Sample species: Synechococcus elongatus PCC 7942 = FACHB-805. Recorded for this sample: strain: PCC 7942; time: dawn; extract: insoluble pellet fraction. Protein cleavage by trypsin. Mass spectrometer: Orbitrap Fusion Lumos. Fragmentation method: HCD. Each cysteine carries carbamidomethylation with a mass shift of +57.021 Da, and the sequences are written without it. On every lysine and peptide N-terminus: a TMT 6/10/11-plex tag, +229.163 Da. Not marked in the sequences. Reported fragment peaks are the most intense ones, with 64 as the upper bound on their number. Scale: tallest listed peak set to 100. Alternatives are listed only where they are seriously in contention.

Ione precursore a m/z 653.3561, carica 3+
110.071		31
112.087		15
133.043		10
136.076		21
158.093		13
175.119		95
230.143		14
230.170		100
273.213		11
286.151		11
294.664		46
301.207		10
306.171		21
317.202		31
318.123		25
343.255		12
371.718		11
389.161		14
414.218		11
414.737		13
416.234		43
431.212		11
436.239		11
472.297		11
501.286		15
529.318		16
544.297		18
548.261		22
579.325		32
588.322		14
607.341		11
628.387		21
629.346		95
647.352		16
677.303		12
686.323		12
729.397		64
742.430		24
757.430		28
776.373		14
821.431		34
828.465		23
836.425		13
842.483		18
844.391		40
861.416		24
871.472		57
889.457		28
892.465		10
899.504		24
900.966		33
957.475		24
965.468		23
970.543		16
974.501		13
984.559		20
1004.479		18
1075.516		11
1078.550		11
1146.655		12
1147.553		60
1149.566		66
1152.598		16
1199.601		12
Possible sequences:
1. SPSQIELLSADEQRR (very strong)
Modifications: only the fixed ones | Chemical formula: C79[13C]4H141N24[15N]O29 | Mass error: +1.7 ppm | Explained intensity: 47% | Backbone bonds with an ion: 10 of 14 | From protein: Bifunctional protein PyrR (pyrR, Q31NM0) | Measured neutral mass: 1957.046 Da | Residues whose order the peaks leave open: P2-S3, S9-D11, Q13-R14
Matched peaks: imm(R-NH3) = 112.09, y1-NH3 = 158.09, y1 = 175.12, y3++ = 230.14, cleaved tag = 230.17, y4-NH3++ = 286.15, y4++ = 294.66, b1 = 317.20, y7++ = 431.21, b3 = 501.29, y9++ = 544.30, y4 = 588.32, b4 = 629.35, p-H2O+++ = 647.35, y5-NH3 = 686.32, b5 = 742.43, y14++ = 821.43, y7-NH3 = 844.39, y7 = 861.42, b6 = 871.47, b14++ = 892.47, y8-NH3 = 957.48, y8 = 974.50, b7 = 984.56, y10-NH3 = 1199.60
Likely interfering peptide: ADLVEAAACR (2+, m/z 652.85): b2 = 416.23, b3 = 529.32, y5 = 548.26, b4 = 628.39, y6 = 677.30, b5 = 757.43, y7 = 776.37, b6 = 828.47, y8 = 889.46, b7 = 899.50, b8 = 970.54, y9 = 1004.48